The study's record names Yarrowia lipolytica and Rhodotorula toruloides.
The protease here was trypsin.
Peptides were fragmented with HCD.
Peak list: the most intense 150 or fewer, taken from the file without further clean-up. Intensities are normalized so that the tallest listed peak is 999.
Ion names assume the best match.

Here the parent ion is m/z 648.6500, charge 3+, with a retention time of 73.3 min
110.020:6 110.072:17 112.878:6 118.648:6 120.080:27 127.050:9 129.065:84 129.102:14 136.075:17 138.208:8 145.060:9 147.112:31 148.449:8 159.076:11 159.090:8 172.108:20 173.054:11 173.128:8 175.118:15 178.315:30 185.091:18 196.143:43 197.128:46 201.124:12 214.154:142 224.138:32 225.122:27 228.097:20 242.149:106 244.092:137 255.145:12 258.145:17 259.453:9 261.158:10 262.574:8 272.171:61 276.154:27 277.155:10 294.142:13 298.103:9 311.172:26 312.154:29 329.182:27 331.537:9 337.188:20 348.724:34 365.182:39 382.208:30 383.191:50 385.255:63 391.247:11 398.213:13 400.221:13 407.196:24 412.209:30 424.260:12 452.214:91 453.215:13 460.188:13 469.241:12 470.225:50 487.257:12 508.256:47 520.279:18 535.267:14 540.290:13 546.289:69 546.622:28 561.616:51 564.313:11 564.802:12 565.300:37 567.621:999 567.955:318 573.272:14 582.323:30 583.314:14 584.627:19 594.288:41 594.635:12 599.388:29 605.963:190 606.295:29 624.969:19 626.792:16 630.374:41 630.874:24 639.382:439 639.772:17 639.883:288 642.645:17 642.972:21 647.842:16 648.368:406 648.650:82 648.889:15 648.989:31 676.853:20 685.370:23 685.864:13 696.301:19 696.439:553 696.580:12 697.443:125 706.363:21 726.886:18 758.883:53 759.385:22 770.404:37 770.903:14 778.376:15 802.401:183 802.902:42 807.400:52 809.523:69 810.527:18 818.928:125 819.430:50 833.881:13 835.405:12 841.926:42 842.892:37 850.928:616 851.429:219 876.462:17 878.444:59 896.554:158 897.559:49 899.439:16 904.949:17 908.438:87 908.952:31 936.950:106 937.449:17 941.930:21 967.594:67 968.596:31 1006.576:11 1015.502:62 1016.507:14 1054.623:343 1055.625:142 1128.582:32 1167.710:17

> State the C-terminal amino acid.
K, that is, lysine.

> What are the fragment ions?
{"147.112": "y1 +K", "276.154": "y2 +E", "407.196": "y3 +M", "520.279": "y4 +L", "706.363": "y5 +W", "807.400": "y6 +T", "878.444": "y7 +A", "1015.502": "y8 +H", "508.256": "y8^2+", "1128.582": "y9 +L", "564.802": "y9^2+", "685.370": "y11^2+ +QL", "758.883": "y12^2+ +M(+15.99)", "802.401": "y13^2+ +S", "850.928": "y14^2+ +P", "567.621": "y14^3+", "908.438": "y15^2+ +D", "605.963": "y15^3+", "936.950": "y16^2+ +G", "624.969": "y16^3+", "129.065": "b2 +AG", "244.092": "b3 +D", "129.102": "y1-H2O", "258.145": "y2-H2O", "676.853": "y11-NH3^2+", "726.886": "y12-CH4SO^2+", "770.404": "y13-CH4SO^2+", "818.928": "y14-CH4SO^2+", "841.926": "y14-H2O^2+", "899.439": "y15-H2O^2+", "904.949": "y16-CH4SO^2+", "642.645": "prec-H2O^3+", "642.972": "prec-NH3^3+", "648.650": "prec^3+", "460.188": "internal-PSM(+15.99)Q", "573.272": "internal-PSM(+15.99)QL", "110.072": "imm H", "159.090": "imm W", "277.155": "y2 iso1", "567.955": "y14^3+ iso1", "606.295": "y15^3+ iso1", "648.989": "prec^3+ iso1", "759.385": "y12^2+ iso1", "770.903": "y13-CH4SO^2+ iso1", "802.902": "y13^2+ iso1", "819.430": "y14-CH4SO^2+ iso1", "851.429": "y14^2+ iso1", "937.449": "y16^2+ iso1", "1016.507": "y8 iso1"}

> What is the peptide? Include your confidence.
AGDPSM(+15.99)QLLHATWLMEK (prob. 0.99)
Looks chimeric with: QLSASLPTILPR, charge 2, m/z 648.39; its peaks: y1 175.118, b2 242.149, y2 272.171, b3 329.182, y3 385.255, b4 400.221, y5 599.388, y6 696.439, y7 809.523, y8 896.554, y9 967.594, y10 1054.623, y11 1167.710